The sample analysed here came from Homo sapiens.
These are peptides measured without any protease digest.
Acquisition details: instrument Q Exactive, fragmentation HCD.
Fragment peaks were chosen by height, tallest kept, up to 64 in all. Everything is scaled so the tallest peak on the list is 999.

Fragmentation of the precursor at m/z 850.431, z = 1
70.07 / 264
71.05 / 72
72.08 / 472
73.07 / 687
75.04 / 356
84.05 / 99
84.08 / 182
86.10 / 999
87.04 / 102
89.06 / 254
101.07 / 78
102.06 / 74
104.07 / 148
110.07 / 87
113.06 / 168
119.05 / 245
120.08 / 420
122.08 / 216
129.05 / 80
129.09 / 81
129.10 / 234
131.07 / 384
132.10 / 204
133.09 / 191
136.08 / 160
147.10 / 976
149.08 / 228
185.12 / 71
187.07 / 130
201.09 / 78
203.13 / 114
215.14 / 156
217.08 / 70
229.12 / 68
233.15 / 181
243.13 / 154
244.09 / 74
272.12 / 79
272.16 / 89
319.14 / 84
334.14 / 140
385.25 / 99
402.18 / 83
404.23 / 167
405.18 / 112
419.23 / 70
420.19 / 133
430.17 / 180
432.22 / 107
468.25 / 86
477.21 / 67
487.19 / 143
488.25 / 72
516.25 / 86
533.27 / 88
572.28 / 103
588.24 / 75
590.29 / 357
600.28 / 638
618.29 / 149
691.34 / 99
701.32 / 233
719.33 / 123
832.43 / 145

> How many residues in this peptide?
9 residues in total.

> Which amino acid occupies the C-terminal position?
Leucine or isoleucine (L/I).

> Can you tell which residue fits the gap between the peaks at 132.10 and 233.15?
Observed 101.05, residue mass 101.05, matched to threonine (T).

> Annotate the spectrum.
y1 = 132.10 | y2 = 233.15 | b2 = 187.07 | b3 = 244.09 | b7 = 618.29 | b8 = 719.33 | y2-H2O = 215.14 | y4-H2O = 385.25 | b5-H2O = 430.17 | b6-H2O = 487.19 | b7-H2O = 600.28 | b8-H2O = 701.32 | a7 = 590.29 | a8 = 691.34 | p-H2O = 832.43 | internal GLT = 272.16 | internal GGFG = 319.14 | internal FGLT = 419.23 | imm(E-H2O) = 84.05 | imm(L/I) = 86.10 | imm(E) = 102.06 | imm(F) = 120.08

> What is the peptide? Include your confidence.
GEGGFGLTL
Estimated probability: 0.99
Next best: n/a

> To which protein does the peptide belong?
Rhophilin-1 (RHPN1, Q8TCX5), residues 519 to 527.